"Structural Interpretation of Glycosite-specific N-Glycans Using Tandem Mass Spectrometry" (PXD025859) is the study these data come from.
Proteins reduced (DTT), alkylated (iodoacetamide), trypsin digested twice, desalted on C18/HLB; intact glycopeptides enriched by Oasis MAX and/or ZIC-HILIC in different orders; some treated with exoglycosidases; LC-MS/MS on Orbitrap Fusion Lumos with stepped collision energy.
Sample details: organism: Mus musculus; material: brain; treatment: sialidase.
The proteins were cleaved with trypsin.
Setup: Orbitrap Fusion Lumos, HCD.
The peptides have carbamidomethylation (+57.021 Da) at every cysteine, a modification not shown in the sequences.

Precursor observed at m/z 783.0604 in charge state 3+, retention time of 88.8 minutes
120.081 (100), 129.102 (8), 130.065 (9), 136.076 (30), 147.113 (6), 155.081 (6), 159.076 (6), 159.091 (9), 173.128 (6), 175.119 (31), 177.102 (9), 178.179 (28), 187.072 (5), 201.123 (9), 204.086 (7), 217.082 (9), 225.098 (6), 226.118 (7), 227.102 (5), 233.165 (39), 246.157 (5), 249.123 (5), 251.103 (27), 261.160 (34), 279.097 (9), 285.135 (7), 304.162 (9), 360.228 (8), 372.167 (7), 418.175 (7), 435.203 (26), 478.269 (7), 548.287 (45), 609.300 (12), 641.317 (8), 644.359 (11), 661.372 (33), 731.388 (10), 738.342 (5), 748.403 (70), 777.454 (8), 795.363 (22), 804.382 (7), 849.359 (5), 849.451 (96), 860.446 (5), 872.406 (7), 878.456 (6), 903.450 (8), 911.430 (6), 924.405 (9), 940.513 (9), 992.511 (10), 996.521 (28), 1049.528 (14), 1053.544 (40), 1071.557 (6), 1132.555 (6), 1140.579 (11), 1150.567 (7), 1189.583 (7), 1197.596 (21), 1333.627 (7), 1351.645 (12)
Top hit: FLVFHSFGGGTGSGFTSLLMER - 99%
Modified residues: none
Elemental formula: C108H159N27O30S
Calculated mass: 2346.1467 Da
Error: +5.4 ppm
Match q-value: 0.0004
Order taken from the database: F1-L2, F4-H5
Peak annotations: 120.08 is immonium F, 159.08 is internal GT, 173.13 is internal SL-CO, 175.12 is y1+, 201.12 is internal SL, 225.10 is internal HS, 233.17 is a2+, 249.12 is internal FT, 261.16 is b2+, 285.14 is internal FH, 304.16 is y2+, 360.23 is b3+, 372.17 is internal FHS, 418.18 is y3-NH3+, 435.20 is y3+, 548.29 is y4+, 641.32 is y12-NH3++, 644.36 is b5+, 661.37 is y5+, 731.39 is b6+, 748.40 is y6+, 849.45 is y7+, 860.45 is b7-H2O+, 878.46 is b7+, 996.52 is y8+, 1049.53 is b10+, 1053.54 is y9+, 1132.56 is b11-H2O+, 1140.58 is y10+, 1150.57 is b11+, 1189.58 is b12-H2O+, 1197.60 is y11+, 1333.63 is b14-H2O+, 1351.65 is b14+